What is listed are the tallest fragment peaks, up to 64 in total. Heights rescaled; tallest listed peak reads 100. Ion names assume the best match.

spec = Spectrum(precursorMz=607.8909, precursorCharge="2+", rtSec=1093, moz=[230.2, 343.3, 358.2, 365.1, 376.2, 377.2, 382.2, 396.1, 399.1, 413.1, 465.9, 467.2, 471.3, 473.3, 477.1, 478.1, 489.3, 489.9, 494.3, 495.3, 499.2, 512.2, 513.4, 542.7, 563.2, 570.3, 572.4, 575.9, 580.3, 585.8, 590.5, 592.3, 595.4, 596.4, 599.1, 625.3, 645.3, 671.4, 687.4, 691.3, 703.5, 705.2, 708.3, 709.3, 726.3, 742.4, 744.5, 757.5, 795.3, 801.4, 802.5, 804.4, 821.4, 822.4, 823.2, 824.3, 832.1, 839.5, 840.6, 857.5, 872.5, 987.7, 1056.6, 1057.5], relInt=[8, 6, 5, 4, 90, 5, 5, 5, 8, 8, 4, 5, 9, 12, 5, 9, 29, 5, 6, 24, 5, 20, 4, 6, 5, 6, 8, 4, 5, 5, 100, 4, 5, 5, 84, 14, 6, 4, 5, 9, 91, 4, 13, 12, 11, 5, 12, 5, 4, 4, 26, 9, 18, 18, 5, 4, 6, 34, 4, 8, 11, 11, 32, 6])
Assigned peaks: {"590.5": "y3", "703.5": "y4", "376.2": "y1", "599.1": "p-H2O(2+)", "839.5": "b8", "489.3": "y2", "802.5": "y5", "495.3": "b5-NH3", "512.2": "b5", "821.4": "b8-H2O", "625.3": "b6", "708.3": "b7-H2O", "987.7": "y7", "726.3": "b7", "471.3": "y2-H2O", "572.4": "y3-H2O", "413.1": "b4", "358.2": "y1-H2O", "377.2": "y1+i", "396.1": "b4-NH3", "840.6": "b8+i", "513.4": "b5+i", "465.9": "y6(2+)"}
Proposed sequence: INGQVITIK[+229.1629], 99%
Molecular formula: C52[13C]4H100N13[15N]O15
Error: +6.2 ppm
Matched intensity: 68%
Cleavages seen: 7 of 8
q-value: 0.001
Protein match: Large ribosomal subunit protein uL6 (rplF, P0AG57)
Stretches of unproven order: I1-N2

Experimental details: Sample species: Escherichia coli. Conditions of this sample: strain: DH5-alpha; material: cell lysate digest; medium: LB broth. The digest was prepared with trypsin. Peptides were fragmented with CID and the spectra were recorded on Orbitrap Fusion. Expect fragment mass errors of up to 0.5 m/z.